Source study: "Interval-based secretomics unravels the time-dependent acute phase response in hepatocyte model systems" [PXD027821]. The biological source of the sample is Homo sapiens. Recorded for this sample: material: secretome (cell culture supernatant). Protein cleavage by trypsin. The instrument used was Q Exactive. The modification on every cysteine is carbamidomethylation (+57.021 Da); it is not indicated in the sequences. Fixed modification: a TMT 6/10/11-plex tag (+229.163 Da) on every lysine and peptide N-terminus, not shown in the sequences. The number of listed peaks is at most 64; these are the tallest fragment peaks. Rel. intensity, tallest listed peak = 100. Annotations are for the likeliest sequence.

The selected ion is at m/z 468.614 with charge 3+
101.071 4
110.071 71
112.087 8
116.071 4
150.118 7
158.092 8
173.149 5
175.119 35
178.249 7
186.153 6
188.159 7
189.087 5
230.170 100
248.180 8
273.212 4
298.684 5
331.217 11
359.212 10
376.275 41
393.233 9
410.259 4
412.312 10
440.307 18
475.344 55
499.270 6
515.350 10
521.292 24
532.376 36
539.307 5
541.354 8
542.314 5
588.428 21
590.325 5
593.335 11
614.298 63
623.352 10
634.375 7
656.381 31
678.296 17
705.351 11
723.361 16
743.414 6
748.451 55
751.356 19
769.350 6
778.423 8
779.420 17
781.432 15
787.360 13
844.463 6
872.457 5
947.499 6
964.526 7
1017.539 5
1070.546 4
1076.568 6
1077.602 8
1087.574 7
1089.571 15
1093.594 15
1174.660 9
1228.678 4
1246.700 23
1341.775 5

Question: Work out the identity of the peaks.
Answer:
- 112.087: imm. R-NH3
- 158.092: y1-NH3
- 175.119: y1
- 230.170: whole tag
- 331.217: y3 2+
- 412.312: a2
- 440.307: b2
- 515.350: y2-NH3
- 532.376: y2
- 539.307: y7 2+
- 541.354: b3
- 656.381: b4
- 743.414: b5
- 748.451: y4
- 844.463: a6
- 872.457: b6
- 947.499: y6-NH3
- 964.526: y6
- 1077.602: y7

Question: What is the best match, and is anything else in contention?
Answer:
1. PLTDSEKR (99%)

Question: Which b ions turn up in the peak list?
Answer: b2, b3, b4, b5 and b6.

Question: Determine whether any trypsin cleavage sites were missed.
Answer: Missed cleavages: 1; C-terminal to K7.

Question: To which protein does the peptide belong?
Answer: Glycogen phosphorylase, brain form (PYGB, P11216), residues 4 to 11.

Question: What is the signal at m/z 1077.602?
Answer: Peak m/z 1077.602 -> y7: the last 7 residues (LTDSEKR), charge 1+.